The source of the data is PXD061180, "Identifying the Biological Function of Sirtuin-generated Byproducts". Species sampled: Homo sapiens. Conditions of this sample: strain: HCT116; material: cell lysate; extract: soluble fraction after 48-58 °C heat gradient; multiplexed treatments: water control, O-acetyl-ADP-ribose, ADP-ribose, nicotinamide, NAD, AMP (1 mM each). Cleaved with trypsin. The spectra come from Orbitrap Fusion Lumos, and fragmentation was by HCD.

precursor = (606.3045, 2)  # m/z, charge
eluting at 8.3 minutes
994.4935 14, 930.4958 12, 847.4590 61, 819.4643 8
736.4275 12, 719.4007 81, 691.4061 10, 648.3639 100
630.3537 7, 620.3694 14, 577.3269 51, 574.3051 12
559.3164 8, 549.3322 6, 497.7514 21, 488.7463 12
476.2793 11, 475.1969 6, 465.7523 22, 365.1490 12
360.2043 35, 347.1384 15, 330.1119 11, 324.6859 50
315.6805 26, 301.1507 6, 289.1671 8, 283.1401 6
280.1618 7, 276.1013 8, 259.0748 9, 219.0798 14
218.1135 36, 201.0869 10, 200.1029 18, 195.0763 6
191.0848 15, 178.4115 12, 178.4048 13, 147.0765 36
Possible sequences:
1. [TMTpro]-GNTAAQM[Oxidation]AQ 99%
Mods: a TMTpro tag on the N-terminus and oxidation on M7 | Calculated monoisotopic mass: 1210.5937 Da | Precursor error: +0.6 ppm | Bond coverage: 7 of 8 | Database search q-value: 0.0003 | Protein: Serpin B6 (SERPINB6, P35237) | Protein's organism: Homo sapiens
Annotation:
| m/z | ion |
|---|---|
| 147.0765 | y_1 |
| 191.0848 | int M[Oxidation]A-CO |
| 200.1029 | y_2-H2O |
| 201.0869 | y_2-NH3 |
| 218.1135 | y_2 |
| 219.0798 | int M[Oxidation]A |
| 276.1013 | int QM[Oxidation] |
| 301.1507 | y_3-CH4SO |
| 347.1384 | y_3-H2O |
| 365.1490 | y_3 |
| 475.1969 | y_4-H2O |
| 476.2793 | b_2 |
| 549.3322 | a_3 |
| 559.3164 | b_3-H2O |
| 574.3051 | parent-CH4SO++ |
| 577.3269 | b_3 |
| 620.3694 | a_4 |
| 630.3537 | b_4-H2O |
| 648.3639 | b_4 |
| 691.4061 | a_5 |
| 719.4007 | b_5 |
| 819.4643 | a_6 |
| 847.4590 | b_6 |
| 930.4958 | b_7-CH4SO |
| 994.4935 | b_7 |